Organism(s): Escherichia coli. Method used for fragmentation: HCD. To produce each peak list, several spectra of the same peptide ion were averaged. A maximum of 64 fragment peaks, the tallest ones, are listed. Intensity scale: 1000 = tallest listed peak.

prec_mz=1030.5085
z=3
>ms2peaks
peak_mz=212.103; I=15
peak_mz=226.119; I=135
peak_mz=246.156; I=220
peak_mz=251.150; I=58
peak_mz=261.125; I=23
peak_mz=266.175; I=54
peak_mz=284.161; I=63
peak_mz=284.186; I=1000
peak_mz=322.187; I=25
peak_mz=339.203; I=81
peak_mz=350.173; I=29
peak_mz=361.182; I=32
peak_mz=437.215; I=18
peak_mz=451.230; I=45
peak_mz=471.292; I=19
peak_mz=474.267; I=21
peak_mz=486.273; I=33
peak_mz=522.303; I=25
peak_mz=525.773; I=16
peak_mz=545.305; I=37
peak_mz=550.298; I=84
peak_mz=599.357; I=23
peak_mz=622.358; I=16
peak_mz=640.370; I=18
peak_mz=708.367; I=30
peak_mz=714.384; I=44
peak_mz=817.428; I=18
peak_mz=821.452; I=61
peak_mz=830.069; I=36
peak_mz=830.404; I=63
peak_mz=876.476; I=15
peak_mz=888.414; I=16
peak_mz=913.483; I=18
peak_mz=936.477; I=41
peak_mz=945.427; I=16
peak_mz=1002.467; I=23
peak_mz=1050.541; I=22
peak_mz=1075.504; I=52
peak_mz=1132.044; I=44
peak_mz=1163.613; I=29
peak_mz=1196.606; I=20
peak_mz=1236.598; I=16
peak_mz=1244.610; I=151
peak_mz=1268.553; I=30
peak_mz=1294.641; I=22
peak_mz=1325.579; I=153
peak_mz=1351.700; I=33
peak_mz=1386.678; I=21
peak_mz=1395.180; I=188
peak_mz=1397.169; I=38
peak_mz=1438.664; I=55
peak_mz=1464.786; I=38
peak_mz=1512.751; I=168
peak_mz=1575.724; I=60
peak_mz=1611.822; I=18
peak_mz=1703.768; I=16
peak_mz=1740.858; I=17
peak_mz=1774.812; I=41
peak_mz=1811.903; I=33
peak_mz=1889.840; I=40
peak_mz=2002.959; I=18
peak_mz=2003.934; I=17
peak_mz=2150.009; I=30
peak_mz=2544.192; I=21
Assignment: SGRTTVPQIFIDAQHIGGC(cam)DDLYALDAR - 99%
Modified residues: carbamidomethylation on C19
Chemical formula: C133H209N39O44S
Calculated mass: 3088.5036 Da
Intensity explained: 40%
Order not fixed by the main ion series: S1-R3, T4-V6, P7-Q8, F10-I11, G18-D20, A27-R28
Fragment assignments:
y2	246.156
int. PQI	339.203
y3	361.182
y4	474.267
int. PQIF	486.273
y5	545.305
int. PQIFI	599.357
y6	708.367
int. PQIFID	714.384
b15-H2O^2	817.428
y7	821.452
y8	936.477
y17^2	945.427
y19^2	1075.504
y20^2	1132.044
y22^2	1244.610
y11	1268.553
y12	1325.579
y25-NH3^2	1386.678
y25^2	1395.180
y13	1438.664
y14	1575.724
y15	1703.768
y16	1774.812
y17	1889.840
y19	2150.009